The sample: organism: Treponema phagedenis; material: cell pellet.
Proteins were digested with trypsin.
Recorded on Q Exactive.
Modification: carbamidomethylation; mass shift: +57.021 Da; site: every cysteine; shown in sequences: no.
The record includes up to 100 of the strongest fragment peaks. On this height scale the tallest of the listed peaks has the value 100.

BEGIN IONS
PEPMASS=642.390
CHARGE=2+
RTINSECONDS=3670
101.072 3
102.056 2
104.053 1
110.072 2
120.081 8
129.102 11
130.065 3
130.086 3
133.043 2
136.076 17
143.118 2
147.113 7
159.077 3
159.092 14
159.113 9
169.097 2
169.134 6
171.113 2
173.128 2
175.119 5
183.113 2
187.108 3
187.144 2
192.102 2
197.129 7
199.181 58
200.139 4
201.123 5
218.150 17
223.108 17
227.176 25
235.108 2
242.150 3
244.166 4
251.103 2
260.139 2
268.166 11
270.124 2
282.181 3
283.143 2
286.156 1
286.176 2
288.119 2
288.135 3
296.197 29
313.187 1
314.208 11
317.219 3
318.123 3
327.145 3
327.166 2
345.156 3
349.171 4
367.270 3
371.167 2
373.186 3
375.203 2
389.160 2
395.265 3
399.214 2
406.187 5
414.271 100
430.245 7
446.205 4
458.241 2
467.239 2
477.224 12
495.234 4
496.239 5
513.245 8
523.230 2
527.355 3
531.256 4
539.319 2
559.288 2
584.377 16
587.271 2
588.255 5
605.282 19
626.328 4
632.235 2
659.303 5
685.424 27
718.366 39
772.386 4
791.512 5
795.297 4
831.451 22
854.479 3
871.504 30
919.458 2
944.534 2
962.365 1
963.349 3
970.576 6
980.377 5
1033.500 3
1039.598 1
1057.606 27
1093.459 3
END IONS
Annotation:
y1 +K: 147.113
y2 +A: 218.150
y3 +V: 317.219
y4 +P: 414.271
y5 +I: 527.355
y6 +G: 584.377
y7 +T: 685.424
y8 +W: 871.504
y9 +V: 970.576
y10 +S: 1057.606
b2 +II: 227.176
b3 +S: 314.208
y1-H2O: 129.102
y1-NH3: 130.086
y2-H2O: 200.139
y2-NH3: 201.123
y8-NH3: 854.479
y10-H2O: 1039.598
b3-H2O: 296.197
b4-H2O: 395.265
a2: 199.181
internal GI-CO: 143.118
internal SV-CO: 159.113
internal SV-H2O: 169.097
internal PV-CO: 169.134
internal GI: 171.113
internal SV: 187.108
internal PV: 197.129
internal WT-CO: 260.139
internal GIP: 268.166
internal WT-H2O: 270.124
internal VW: 286.156
internal WT: 288.135
internal WTG-H2O: 327.145
internal WTG: 345.156
internal SVW: 373.186
internal WTGI: 458.241
immonium W: 159.092
Potential peptides: {"IISVWTGIPVAK": "confident"}
Elemental formula: C62H102N14O15; Calculated mass: 1282.7649 Da; Explained intensity: 61%; Bond coverage: 10 of 11; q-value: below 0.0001; Precursor neutral mass: 1282.765 Da; Order taken from the database: none
Another precursor seems to contribute: TGECSPYANIILQAACR [z=3] - b2 159.077, y1 175.119, b3 288.119, y3 406.187, y4 477.224, y5 605.282, b6 632.235, y6 718.366, b7 795.297, y7 831.451, y8 944.534, b9 980.377, b10 1093.459